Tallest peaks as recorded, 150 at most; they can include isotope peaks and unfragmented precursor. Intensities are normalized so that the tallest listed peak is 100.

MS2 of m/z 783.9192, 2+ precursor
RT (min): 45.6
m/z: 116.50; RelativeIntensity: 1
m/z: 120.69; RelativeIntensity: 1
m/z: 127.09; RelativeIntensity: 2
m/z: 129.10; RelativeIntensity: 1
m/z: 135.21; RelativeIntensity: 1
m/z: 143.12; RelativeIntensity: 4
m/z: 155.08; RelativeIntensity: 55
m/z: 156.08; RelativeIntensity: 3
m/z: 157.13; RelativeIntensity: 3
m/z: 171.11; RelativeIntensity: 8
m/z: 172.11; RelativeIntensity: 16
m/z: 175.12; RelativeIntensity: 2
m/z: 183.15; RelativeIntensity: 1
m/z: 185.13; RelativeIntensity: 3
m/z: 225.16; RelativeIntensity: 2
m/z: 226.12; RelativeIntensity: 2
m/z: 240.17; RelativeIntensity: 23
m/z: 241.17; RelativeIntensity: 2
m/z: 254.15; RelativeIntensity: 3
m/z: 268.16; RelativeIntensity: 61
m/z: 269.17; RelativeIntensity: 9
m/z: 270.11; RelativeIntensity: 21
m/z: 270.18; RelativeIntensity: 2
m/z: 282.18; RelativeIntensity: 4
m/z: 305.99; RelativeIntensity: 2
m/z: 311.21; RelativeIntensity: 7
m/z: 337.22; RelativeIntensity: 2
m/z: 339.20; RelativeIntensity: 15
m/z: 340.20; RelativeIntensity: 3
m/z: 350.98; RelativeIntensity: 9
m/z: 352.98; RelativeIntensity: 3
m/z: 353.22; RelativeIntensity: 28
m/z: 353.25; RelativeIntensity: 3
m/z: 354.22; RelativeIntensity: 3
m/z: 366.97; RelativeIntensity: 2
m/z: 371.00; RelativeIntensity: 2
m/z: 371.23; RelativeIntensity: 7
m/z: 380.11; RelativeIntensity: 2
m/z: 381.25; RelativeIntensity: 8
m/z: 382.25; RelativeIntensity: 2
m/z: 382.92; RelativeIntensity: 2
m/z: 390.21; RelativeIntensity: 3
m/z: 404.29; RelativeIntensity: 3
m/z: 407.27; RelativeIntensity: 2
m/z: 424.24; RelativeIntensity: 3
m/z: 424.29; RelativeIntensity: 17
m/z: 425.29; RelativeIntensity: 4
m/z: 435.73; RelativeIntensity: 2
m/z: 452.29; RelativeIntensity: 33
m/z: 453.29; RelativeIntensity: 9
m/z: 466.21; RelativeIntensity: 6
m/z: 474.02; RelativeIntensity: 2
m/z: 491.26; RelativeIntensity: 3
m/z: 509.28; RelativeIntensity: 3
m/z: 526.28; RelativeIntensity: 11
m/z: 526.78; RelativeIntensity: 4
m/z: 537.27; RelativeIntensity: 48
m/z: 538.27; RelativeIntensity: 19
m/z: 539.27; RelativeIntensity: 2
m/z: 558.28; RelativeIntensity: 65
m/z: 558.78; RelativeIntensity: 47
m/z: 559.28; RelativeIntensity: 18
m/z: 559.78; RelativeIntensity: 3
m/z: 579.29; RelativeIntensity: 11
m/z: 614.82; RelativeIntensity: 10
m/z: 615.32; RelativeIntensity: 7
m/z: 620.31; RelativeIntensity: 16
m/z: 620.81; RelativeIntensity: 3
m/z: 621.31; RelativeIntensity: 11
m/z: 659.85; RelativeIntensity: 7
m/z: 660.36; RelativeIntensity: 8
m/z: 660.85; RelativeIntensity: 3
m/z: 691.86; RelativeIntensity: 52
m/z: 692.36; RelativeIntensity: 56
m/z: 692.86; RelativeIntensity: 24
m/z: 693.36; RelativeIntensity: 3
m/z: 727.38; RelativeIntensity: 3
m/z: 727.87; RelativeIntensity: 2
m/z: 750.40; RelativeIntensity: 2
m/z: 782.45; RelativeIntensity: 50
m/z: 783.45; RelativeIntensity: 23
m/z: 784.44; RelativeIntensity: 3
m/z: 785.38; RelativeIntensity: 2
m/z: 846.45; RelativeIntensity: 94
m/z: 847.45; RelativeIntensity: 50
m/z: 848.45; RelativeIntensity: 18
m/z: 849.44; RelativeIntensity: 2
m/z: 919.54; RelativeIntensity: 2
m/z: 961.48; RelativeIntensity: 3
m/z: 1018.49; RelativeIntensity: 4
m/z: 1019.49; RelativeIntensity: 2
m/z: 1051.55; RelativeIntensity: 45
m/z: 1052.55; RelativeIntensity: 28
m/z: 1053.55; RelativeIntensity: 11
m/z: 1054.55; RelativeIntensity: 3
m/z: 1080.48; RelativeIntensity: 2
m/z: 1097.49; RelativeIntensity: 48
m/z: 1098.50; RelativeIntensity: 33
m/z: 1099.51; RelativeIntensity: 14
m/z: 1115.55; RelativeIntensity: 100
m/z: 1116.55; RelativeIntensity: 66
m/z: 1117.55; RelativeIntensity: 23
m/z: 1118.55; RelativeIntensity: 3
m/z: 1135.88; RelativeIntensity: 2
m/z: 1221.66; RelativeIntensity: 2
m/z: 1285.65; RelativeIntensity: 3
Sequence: LAPGLPGDPGIISGM(+15.99)R - almost certain, 99%
Precursor error: +0.2 ppm
Bond coverage: 11 of 15
Order taken from the database: P9-I11, S13-M15
Matched peaks:
- 175.12: y1
- 466.21: y4
- 579.29: y5
- 846.45: y8
- 961.48: y9
- 1018.49: y10
- 1115.55: y11
- 558.28: y11^2+
- 614.82: y12^2+
- 1285.65: y13
- 691.86: y14^2+
- 727.38: y15^2+
- 185.13: b2
- 282.18: b3
- 339.20: b4
- 452.29: b5
- 782.45: y8-CH4SO
- 1051.55: y11-CH4SO
- 526.28: y11-CH4SO^2+
- 1221.66: y13-CH4SO
- 659.85: y14-CH4SO^2+
- 157.13: a2
- 311.21: a4
- 127.09: int(PG-CO)
- 143.12: int(GL-CO)
- 155.08: int(PG)
- 171.11: int(GL)
- 226.12: int(APG)
- 268.16: int(PGL)
- 270.11: int(PGD)
- 371.23: int(GIIS)
- 381.25: int(PGII)
- 537.27: int(PGLPGD)
- 156.08: int(PG) iso1
- 269.17: int(PGL) iso1
- 340.20: b4 iso1
- 382.25: int(PGII) iso1
- 453.29: b5 iso1
- 526.78: y11-CH4SO^2+ iso1
- 538.27: int(PGLPGD) iso1
- 539.27: int(PGLPGD) iso2
- 558.78: y11^2+ iso1
- 559.28: y11^2+ iso2
- 615.32: y12^2+ iso1
- 660.36: y14-CH4SO^2+ iso1
- 660.85: y14-CH4SO^2+ iso2
- 692.36: y14^2+ iso1
- 692.86: y14^2+ iso2
- 693.36: y14^2+ iso3
- 783.45: y8-CH4SO iso1
- 847.45: y8 iso1
- 848.45: y8 iso2
- 1019.49: y10 iso1
- 1052.55: y11-CH4SO iso1
- 1053.55: y11-CH4SO iso2
- 1054.55: y11-CH4SO iso3
- 1116.55: y11 iso1
- 1117.55: y11 iso2
- 1118.55: y11 iso3

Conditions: organism=Homo sapiens. MS2 fragmentation method: HCD.